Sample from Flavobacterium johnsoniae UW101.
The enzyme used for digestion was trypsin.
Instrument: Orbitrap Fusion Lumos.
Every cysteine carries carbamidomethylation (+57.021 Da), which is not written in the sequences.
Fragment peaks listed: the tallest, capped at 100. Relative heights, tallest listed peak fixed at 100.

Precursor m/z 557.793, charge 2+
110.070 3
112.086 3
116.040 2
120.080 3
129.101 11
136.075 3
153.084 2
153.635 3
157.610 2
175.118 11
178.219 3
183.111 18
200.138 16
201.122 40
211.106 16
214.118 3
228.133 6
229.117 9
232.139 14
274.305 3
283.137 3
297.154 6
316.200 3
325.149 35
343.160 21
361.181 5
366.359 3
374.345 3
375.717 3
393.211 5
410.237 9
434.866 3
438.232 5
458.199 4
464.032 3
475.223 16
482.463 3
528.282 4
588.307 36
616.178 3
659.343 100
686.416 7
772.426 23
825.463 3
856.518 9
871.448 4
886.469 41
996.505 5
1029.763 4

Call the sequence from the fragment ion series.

The 2+ precursor at m/z 557.793 corresponds to a neutral mass of 1113.571 Da.

y series, read from the C-terminus, starting from water plus a proton (19.018):
y1 175.118: +156.100 = R
y2 232.139: +57.021 = G
y3 361.181: +129.042 = E
y4 475.223: +114.042 = N
y5 588.307: +113.084 = L/I
y6 659.343: +71.036 = A
y7 772.426: +113.083 = L/I
y8 886.469: +114.043 = N
From: last y ion; to: whole peptide (MH+); difference: 228.11 = a gap that may be D + L/I, or E + V, or M + P (this step gives no order)

b series from the N-terminal end, starting value H+ (1.007):
b2 229.117: +228.110 = a gap that may be D + L/I, or E + V, or M + P (this step gives no order)
b3 343.160: +114.043 = N

Partial sequence: (228.110 Da)NLALNEGR. Leu and Ile weigh the same, so both are written L.

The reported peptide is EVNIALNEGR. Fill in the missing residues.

Gap 228.110 -> EV (228.111)
Total: 1113.578 Da calculated, 1113.571 Da from the precursor.

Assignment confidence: 0.99
Fragment ions: 175.118 (y1), 232.139 (y2), 361.181 (y3), 475.223 (y4), 588.307 (y5), 659.343 (y6), 772.426 (y7), 886.469 (y8), 229.117 (b2), 343.160 (b3), 458.199 (y4-NH3), 211.106 (b2-H2O), 325.149 (b3-H2O), 438.232 (b4-H2O), 201.122 (a2), 200.138 (internal NI-CO), 214.118 (internal VN), 228.133 (internal NI), 112.086 (Imm-R-NH3)